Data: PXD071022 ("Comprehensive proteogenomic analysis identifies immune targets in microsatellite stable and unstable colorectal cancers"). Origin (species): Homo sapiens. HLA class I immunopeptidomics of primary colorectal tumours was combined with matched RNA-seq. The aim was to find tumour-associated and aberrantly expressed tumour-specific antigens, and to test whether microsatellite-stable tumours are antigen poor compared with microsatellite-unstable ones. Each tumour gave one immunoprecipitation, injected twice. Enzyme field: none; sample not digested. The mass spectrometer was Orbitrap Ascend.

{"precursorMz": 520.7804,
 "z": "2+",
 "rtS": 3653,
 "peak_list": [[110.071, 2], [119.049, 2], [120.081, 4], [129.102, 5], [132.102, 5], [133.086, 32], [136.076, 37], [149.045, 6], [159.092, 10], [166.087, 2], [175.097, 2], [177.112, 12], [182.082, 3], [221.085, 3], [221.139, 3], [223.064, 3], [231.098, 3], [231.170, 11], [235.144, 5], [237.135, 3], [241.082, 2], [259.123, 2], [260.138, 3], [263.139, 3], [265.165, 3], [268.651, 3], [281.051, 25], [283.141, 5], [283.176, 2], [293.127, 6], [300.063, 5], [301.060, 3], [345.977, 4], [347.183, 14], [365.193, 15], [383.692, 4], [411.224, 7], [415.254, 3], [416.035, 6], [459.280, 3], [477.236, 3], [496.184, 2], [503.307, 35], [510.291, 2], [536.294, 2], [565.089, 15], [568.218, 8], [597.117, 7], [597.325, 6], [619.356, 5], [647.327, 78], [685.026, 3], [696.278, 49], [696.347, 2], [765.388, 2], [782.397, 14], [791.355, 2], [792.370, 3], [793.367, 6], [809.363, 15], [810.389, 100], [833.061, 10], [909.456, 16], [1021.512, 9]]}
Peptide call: HVQPGQYVL
Conf.: 0.99
Mods: none
Error: +1.1 ppm
Protein: Indian hedgehog protein (IHH, Q14623)
Position in protein: 297-305
Taxon: Homo sapiens
Stretches of unproven order: H1-V2, P4-G5
Assignments: b7 810.39; b6 647.33; imm Y 136.08; b8 909.46; b3 365.19; a7 782.40; b3-H2O 347.18; y2 231.17; b7-NH3 793.37; y1 132.10; int YV-CO 235.14; int QPG 283.14; b5++ 260.14; int YV 263.14; b2 237.14; imm H 110.07